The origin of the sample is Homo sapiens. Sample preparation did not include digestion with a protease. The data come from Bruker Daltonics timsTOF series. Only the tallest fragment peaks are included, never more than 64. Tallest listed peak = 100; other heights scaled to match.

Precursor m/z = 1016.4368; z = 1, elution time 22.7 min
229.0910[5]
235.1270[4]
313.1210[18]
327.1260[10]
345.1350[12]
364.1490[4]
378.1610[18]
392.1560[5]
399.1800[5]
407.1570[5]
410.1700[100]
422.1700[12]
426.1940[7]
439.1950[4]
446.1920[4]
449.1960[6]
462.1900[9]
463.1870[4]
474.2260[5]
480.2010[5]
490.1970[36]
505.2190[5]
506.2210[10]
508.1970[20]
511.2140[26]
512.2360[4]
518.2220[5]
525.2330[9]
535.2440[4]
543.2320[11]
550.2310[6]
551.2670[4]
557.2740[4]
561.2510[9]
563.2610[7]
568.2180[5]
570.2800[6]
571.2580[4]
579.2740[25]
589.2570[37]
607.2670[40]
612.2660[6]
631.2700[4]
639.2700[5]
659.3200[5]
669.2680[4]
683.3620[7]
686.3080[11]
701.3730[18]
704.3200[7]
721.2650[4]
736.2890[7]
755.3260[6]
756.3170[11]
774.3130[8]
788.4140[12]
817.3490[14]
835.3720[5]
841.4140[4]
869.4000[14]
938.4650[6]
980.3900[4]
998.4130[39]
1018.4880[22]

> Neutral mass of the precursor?
Multiplying (m/z − 1.00728) by 1 gives a neutral mass of 1015.430 Da.

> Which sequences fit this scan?
YVDAGTPMY - 99%

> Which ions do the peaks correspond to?
410.1700: y3 | 607.2670: b6 | 998.4130: p-H2O | 589.2570: b6-H2O | 511.2140: y4 | 579.2740: a6 | 378.1610: b3 | 313.1210: y2 | 817.3490: b8-H2O | 345.1350: int. DAGT | 686.3080: b7-H2O | 506.2210: b5 | 704.3200: b7 | 736.2890: y7-H2O | 550.2310: y5-H2O | 449.1960: b4 | 392.1560: y3-H2O | 835.3720: b8 | 639.2700: y6

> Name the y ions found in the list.
y2, y3, y4 and y6.

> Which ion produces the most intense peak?
That's y3 at m/z 410.1700, in other words the last 3 residues (PMY), charge 1+.

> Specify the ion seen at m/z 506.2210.
It is b5 at m/z 506.2210: the first 5 residues (YVDAG), charge 1+.

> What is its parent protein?
1-acyl-sn-glycerol-3-phosphate acyltransferase epsilon (AGPAT5, Q9NUQ2), residues 159 to 167.